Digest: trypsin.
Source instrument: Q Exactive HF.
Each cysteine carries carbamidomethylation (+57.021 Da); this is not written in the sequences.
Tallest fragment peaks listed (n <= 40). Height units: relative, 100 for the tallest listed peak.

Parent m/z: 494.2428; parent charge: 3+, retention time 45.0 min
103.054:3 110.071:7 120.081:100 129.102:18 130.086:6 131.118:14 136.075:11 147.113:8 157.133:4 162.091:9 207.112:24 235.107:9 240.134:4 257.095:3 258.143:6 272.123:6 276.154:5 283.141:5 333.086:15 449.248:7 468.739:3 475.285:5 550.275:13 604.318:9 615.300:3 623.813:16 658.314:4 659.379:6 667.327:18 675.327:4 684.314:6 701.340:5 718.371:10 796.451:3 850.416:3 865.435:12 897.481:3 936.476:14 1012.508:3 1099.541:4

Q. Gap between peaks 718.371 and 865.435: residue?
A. The two peaks differ by 147.064; this matches phenylalanine (F), residue mass 147.068.

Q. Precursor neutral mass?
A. 1479.707 Da, where the mass equals 3 times (m/z − 1.00728).

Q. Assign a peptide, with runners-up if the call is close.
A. LCGDVAFNEAKEK, near certain, 99%

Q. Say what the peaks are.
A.
| m/z | ion |
|---|---|
| 120.08 | Imm-F |
| 129.10 | y1-H2O |
| 333.09 | internal-CGD |
| 936.48 | y8 |
| 865.44 | y7 |
| 718.37 | y6 |
| 604.32 | y5 |
| 147.11 | y1 |
| 272.12 | internal-GDV |
| 684.31 | y12++ |
| 130.09 | y1-NH3 |
| 258.14 | y2-H2O |
| 276.15 | y2 |
| 475.29 | y4 |
| 701.34 | y6-NH3 |
| 468.74 | y8++ |
Apparently also in the isolation window: FSFSDTHNRLEK (3+), giving b2 235.11, y5 659.38, y7 897.48, y8 1012.51, y9 1099.54